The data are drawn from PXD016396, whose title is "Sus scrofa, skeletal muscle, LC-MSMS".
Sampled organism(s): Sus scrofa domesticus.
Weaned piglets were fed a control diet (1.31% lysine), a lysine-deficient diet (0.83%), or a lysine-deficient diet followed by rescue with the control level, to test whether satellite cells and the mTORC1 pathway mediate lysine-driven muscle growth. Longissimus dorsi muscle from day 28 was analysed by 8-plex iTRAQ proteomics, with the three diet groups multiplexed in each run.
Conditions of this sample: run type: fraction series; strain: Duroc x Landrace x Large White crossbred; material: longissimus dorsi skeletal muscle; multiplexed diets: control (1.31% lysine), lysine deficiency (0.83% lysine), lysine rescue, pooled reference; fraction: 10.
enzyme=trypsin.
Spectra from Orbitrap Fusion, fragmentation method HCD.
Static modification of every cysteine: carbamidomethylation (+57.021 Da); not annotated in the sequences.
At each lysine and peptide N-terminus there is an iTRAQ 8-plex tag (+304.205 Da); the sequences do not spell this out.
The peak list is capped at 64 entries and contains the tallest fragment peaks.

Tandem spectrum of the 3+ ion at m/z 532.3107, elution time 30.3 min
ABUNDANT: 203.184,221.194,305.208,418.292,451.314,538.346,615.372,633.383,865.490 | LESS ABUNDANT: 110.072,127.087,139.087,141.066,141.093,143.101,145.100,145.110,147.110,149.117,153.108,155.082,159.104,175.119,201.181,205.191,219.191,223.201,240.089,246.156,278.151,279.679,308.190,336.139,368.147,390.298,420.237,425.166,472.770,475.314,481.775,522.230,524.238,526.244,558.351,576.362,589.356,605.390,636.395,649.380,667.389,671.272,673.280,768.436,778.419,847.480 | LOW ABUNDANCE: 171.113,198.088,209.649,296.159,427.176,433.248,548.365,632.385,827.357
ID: IGTGPPTESK, 99%
Mass error: -5.3 ppm | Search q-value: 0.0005 | Precursor neutral mass: 1593.910 Da | Order not shown by the fragments: none
Fragment assignments: int(GP-CO) 127.087, int(GP) 155.082, int(PPT-H2O) 278.151, int(PPT) 296.159, a(1) 390.298, b(1) 418.292, y(5)(2+) 433.248, y(1) 451.314, y(6)-H2O(2+) 472.770, b(2) 475.314, y(6)(2+) 481.775, y(2) 538.346, a(3) 548.365, b(3)-H2O 558.351, b(3) 576.362, a(4) 605.390, b(4)-H2O 615.372, b(4) 633.383, y(3)-H2O 649.380, y(3) 667.389, y(4) 768.436, y(5)-H2O 847.480, y(5) 865.490